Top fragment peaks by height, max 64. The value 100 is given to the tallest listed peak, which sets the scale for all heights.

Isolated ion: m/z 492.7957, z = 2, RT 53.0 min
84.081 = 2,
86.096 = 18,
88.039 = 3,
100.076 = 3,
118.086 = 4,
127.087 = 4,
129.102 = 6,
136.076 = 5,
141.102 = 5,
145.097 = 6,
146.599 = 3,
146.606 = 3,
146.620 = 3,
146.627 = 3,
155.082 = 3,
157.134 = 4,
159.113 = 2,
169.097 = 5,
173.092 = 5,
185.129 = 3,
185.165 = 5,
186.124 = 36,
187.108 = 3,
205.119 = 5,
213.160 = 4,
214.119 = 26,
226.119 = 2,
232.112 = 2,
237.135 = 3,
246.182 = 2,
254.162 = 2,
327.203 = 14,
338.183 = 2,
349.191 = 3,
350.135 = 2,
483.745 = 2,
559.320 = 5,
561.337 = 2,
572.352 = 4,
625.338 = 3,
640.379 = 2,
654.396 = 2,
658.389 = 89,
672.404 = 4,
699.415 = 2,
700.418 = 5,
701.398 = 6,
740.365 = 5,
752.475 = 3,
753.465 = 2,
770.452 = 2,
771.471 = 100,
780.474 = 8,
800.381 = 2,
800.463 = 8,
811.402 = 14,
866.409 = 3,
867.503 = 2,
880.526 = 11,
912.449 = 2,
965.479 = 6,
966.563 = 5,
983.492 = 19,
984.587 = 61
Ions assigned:
m/z 118.086: y1 +V
m/z 205.119: y2 +S
m/z 561.337: y5 +RTV
m/z 658.389: y6 +P
m/z 771.471: y7 +L
m/z 214.119: b2 +NV
m/z 327.203: b3 +L
m/z 780.474: b7
m/z 867.503: b8 +S
m/z 100.076: y1-H2O
m/z 187.108: y2-H2O
m/z 640.379: y6-H2O
m/z 753.465: y7-H2O
m/z 186.124: a2
m/z 752.475: a7
m/z 984.587: precursor
m/z 185.165: internal VL-CO
m/z 213.160: internal VL
m/z 254.162: internal PR
m/z 86.096: immonium L/I
Leading candidate: NVLPRTVSV
Probability: 98%
Mods: none
Elemental formula: C43H77N13O13
Calculated monoisotopic mass: 983.5764 Da
Precursor mass error: +0.5 ppm
Backbone bonds with an ion: 5 of 8
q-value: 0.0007
From protein: Shugoshin 1 (SGO1, Q5FBB7)
Residues: 183-191
Apparently also in the isolation window: ATADYICKV (2+), giving b2 173.092, y2 246.182, y3 349.191, y5 625.338, y6 740.365, y7 811.402, b8 866.409, y8 912.449

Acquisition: The sample derives from Homo sapiens. Experimental condition: run type: fraction series; strain: SK-N-MC expressing HLA-A*02:01; material: cells; health: Ewing sarcoma; treatment: untreated; extract: HLA class I peptides (bb7.2 immunoprecipitation); fraction: 8. Data were acquired on peptides that had not been treated with a protease. Acquisition instrument: Orbitrap Fusion.